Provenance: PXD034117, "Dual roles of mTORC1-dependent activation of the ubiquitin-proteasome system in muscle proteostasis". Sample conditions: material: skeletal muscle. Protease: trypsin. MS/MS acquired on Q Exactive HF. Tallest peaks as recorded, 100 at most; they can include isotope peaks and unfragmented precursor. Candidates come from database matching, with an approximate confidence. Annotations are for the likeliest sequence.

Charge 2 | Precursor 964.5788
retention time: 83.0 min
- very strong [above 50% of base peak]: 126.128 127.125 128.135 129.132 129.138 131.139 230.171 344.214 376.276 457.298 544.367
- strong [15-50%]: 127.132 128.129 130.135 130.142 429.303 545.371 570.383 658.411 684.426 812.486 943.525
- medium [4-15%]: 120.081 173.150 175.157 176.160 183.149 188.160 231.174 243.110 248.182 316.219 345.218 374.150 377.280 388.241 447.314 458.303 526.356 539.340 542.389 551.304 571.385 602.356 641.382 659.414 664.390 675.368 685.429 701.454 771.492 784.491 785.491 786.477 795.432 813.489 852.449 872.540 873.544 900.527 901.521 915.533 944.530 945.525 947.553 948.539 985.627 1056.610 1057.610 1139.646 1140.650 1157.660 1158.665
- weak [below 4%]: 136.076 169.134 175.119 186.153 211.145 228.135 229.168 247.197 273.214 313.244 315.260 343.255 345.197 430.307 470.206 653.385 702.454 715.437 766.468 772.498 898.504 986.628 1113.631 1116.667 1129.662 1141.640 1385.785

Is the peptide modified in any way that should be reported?
Yes, a TMT 6/10/11-plex tag on the N-terminus and a TMT 6/10/11-plex tag on K13.

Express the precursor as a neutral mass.
It is 1927.143 Da, since (m/z − 1.00728) × 2 gives that value.

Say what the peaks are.
126.13	reporter ion
127.13	reporter ion
127.13	reporter ion
128.13	reporter ion
128.14	reporter ion
129.13	reporter ion
129.14	reporter ion
130.14	reporter ion
130.14	reporter ion
131.14	reporter ion
228.14	internal IN
230.17	tag ion
231.17	tag ion M+1
243.11	internal NQ
316.22	a1
344.21	b1
345.22	b1 M+1
374.15	internal NQM
376.28	y1
377.28	y1 M+1
429.30	a2
430.31	a2 M+1
447.31	y2
457.30	b2
458.30	b2 M+1
526.36	y3-H2O
542.39	a3
544.37	y3
545.37	y3 M+1
570.38	b3
571.39	b3 M+1
641.38	y4-NH3
658.41	y4
659.41	y4 M+1
684.43	b4
685.43	b4 M+1
771.49	y5
772.50	y5 M+1
784.49	a5
785.49	a5 M+1
812.49	b5
813.49	b5 M+1
872.54	y6
873.54	y6 M+1
915.53	a6
943.53	b6
944.53	b6 M+1
985.63	y7
986.63	y7 M+1
1056.61	b7
1057.61	b7 M+1
1116.67	y8
1129.66	a8
1139.65	b8-H2O
1140.65	b8-H2O M+1
1157.66	b8
1158.67	b8 M+1

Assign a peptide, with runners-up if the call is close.
(+229.16)-NLINQMLTINPAK(+229.16), probability 0.99

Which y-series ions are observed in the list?
y1, y2, y3, y4, y5, y6, y7 and y8.

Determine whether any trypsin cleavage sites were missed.
There are none.

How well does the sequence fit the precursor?
theoretical_mz=964.5738; error=+5.2 ppm.

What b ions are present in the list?
b1, b2, b3, b4, b5, b6, b7 and b8.